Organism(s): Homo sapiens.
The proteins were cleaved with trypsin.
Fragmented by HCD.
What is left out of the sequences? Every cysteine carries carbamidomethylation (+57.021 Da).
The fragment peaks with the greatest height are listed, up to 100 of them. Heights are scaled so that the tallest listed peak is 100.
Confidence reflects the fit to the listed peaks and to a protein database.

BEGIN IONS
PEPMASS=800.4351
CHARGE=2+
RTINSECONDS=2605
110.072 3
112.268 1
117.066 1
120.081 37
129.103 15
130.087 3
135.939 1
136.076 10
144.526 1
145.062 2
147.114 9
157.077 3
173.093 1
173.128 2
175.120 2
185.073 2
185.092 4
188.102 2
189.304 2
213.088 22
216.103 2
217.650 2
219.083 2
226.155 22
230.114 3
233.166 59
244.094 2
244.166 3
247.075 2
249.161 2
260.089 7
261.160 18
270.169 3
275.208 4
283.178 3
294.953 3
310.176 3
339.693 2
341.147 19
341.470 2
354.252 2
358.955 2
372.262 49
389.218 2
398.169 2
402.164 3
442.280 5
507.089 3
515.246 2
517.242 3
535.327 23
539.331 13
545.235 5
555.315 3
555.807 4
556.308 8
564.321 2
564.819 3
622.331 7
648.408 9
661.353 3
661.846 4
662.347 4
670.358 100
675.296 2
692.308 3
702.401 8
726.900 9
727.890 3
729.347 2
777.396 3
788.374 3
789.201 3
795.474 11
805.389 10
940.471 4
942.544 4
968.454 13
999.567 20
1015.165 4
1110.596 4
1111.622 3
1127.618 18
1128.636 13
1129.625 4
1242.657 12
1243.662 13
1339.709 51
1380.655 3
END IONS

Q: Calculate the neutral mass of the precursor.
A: 1598.856 Da, found by subtracting 1.00728 from the m/z and multiplying the difference by 2.

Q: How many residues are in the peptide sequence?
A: It contains 13 residues.

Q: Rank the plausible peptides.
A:
* FLPDQGFFLYPKK | 99%

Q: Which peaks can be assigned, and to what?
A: 120.081 = Imm-F; 129.103 = y1-H2O; 130.087 = y1-NH3; 136.076 = Imm-Y; 147.114 = y1; 185.092 = int. PD-CO; 213.088 = int. PD; 226.155 = int. PK; 233.166 = a2; 244.094 = int. DQ; 261.160 = b2; 275.208 = y2; 341.147 = int. PDQ; 354.252 = y3-H2O; 372.262 = y3; 389.218 = int. YPK; 398.169 = int. PDQG; 535.327 = y4; 545.235 = int. PDQGF; 555.807 = y9-NH3 2+; 564.321 = y9 2+; 564.819 = y9 2+ isotope; 648.408 = y5; 661.353 = y11-H2O 2+; 661.846 = y11-NH3 2+; 662.347 = y11-NH3 2+ isotope; 670.358 = y11 2+; 692.308 = int. PDQGFF; 726.900 = y12 2+; 777.396 = a7; 795.474 = y6; 805.389 = b7; 942.544 = y7; 999.567 = y8; 1110.596 = y9-NH3; 1127.618 = y9; 1242.657 = y10; 1243.662 = y10 isotope; 1339.709 = y11

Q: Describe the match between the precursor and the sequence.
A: Error +3.7 ppm vs. calculated m/z 800.4321.